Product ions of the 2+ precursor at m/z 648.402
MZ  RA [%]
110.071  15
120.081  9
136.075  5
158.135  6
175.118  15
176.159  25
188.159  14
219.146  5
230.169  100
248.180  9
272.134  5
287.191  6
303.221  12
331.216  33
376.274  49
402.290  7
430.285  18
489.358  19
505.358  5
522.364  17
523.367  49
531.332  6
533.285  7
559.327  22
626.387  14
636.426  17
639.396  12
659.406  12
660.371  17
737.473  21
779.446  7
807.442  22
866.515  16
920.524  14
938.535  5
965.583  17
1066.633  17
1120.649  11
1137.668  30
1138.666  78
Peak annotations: 376.274 y1+ | 489.358 y2+ | 636.426 y3+ | 737.473 y4+ | 866.515 y5+ | 965.583 y6+ | 331.216 b1+ | 430.285 b2+ | 559.327 b3+ | 660.371 b4+ | 807.442 b5+ | 920.524 b6+ | 303.221 a1+ | 402.290 a2+ | 531.332 a3+ | 779.446 a5+ | 639.396 parent-H2O++ | 120.081 immonium F | 230.169 intact tag
Matches:
* (tmt)-TVETFLK(tmt) (confident, 99%)
Mods: a TMT 6/10/11-plex tag on the N-terminus and a TMT 6/10/11-plex tag on K7
Calculated mass: 1294.7902 Da
Intensity explained: 54%
From protein: Translation initiation factor eIF2B subunit beta (NEMVEDRAFT_v1g240614, A7RTR4)
Protein positions: 174-180
Taxon: Nematostella vectensis
Order not shown by the fragments: none

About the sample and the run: Sample organism: Nematostella vectensis. Recorded for this sample: material: decellularized mesoglea (extracellular matrix). Cleaved with trypsin. Acquisition was done on Q Exactive.